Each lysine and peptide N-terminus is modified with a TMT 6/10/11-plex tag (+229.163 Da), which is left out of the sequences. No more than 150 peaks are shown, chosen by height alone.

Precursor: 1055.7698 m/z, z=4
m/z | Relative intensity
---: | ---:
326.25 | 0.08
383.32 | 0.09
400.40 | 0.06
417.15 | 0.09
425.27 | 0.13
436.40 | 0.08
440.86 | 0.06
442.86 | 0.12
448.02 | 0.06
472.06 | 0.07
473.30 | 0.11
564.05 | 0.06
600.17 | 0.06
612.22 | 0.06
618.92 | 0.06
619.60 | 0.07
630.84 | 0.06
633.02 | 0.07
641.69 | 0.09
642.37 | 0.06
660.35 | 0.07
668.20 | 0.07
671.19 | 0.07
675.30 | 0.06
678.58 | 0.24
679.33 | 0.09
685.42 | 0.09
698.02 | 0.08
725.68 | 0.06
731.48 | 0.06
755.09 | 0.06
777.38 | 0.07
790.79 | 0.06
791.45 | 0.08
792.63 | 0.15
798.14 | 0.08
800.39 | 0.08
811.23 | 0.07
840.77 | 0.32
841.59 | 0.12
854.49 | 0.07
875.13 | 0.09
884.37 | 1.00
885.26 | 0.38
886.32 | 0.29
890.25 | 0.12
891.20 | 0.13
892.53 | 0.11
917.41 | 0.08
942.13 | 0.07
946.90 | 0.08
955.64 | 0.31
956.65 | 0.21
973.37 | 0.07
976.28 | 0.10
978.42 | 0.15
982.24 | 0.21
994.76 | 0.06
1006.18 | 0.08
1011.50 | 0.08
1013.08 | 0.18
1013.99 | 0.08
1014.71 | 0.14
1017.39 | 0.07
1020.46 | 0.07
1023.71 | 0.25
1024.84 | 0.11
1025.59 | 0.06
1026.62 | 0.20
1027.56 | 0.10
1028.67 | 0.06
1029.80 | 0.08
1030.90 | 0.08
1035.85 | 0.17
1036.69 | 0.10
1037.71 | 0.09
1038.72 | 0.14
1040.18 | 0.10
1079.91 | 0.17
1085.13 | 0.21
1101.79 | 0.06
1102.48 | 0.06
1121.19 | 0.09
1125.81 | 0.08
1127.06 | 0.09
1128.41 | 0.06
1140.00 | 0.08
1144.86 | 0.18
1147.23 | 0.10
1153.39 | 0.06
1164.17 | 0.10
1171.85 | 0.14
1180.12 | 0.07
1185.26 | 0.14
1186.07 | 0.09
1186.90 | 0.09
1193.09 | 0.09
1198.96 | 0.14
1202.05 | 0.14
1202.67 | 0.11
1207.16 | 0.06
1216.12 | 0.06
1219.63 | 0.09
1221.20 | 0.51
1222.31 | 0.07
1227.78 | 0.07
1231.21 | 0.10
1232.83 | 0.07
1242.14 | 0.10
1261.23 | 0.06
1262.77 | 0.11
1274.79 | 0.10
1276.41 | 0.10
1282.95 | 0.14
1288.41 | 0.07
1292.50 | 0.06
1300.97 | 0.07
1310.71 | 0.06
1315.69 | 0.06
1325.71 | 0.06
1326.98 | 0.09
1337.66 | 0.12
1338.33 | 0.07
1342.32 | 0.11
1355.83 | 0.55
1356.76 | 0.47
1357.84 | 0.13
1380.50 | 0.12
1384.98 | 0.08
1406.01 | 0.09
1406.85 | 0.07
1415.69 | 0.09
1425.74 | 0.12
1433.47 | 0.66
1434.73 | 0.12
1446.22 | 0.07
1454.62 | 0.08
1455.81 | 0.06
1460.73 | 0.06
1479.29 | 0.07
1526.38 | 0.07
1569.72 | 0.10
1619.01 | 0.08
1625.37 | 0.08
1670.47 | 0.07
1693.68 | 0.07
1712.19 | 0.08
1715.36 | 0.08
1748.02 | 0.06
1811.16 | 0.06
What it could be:
1. KTSSGVQS[Phospho]PVAVS[Phospho]PTPIDAPIDVPDSTAPEEEQPR, probability 45%
2. KTSSGVQS[Phospho]PVAVSPT[Phospho]PIDAPIDVPDSTAPEEEQPR, probability 15%
3. KTSSGVQSPVAVS[Phospho]PT[Phospho]PIDAPIDVPDSTAPEEEQPR, probability 10%
4. KTSS[Phospho]GVQSPVAVS[Phospho]PTPIDAPIDVPDSTAPEEEQPR, probability 5%
Neutral mass: 4219.050 Da
Annotated peaks (top candidate):
383.32	y3-NH3
400.40	y3
442.86	y7++
678.58	y12++
840.77	b12++
875.13	b13-H3PO4++
884.37	y7
885.26	y7 isotope
955.64	y8
956.65	y8 isotope
1038.72	y9-H2O
1040.18	y19++
1128.41	b17++
1221.20	b19++
1337.66	y12-H2O
1355.83	y12
1356.76	y12 isotope
1406.01	y26++
1433.47	b23++
1454.62	y27++ or y13
1569.72	y14

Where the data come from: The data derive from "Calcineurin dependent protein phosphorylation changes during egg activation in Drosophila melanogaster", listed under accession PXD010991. Biological source: Drosophila melanogaster. The sample: material: mature oocytes and activated unfertilized eggs (mixed in TMT set); extract: global proteome (high-pH reversed-phase fractions combined); mixed conditions: control and calcineurin-perturbed germline, oocyte and activated egg. Cleaved with trypsin. What were the spectra measured on? Orbitrap Fusion. Fragment tolerance: 0.5 m/z.